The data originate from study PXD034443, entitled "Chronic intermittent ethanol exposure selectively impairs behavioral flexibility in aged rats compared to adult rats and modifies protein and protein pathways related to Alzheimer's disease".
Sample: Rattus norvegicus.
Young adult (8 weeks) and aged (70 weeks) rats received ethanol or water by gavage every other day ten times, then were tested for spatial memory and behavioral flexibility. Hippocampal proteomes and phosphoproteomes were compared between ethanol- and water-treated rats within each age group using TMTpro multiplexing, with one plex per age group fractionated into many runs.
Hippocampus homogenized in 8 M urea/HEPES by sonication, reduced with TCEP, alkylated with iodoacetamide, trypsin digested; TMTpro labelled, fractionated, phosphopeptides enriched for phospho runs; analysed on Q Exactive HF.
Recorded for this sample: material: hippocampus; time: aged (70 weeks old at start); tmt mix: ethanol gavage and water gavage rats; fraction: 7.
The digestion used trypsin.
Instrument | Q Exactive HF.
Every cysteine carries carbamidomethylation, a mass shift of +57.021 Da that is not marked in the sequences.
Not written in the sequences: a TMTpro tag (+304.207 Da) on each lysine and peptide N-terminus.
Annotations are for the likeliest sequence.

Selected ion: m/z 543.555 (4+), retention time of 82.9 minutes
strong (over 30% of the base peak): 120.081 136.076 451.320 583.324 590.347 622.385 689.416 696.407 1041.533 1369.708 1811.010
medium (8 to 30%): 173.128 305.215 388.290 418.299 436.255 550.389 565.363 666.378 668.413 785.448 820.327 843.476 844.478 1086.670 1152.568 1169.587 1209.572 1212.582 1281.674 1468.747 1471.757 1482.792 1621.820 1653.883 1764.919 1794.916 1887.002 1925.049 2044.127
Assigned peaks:
590.347  b3
1369.708  y9
689.416  b4
451.320  y1
1041.533  y6
1482.792  y10
305.215  whole tag
1621.820  b12
1169.587  y7
550.389  y2
418.299  b1
1152.568  y7-NH3
Peptide call: LGDVISIQPCPDVK + a sodium ion in place of a proton (+21.982 Da) (site open)
Confidence: fairly confident, 90%
From protein: Transitional endoplasmic reticulum ATPase (Vcp, P46462); Position in protein: 96-109; Species: Rattus norvegicus; Neutral mass: 2170.191 Da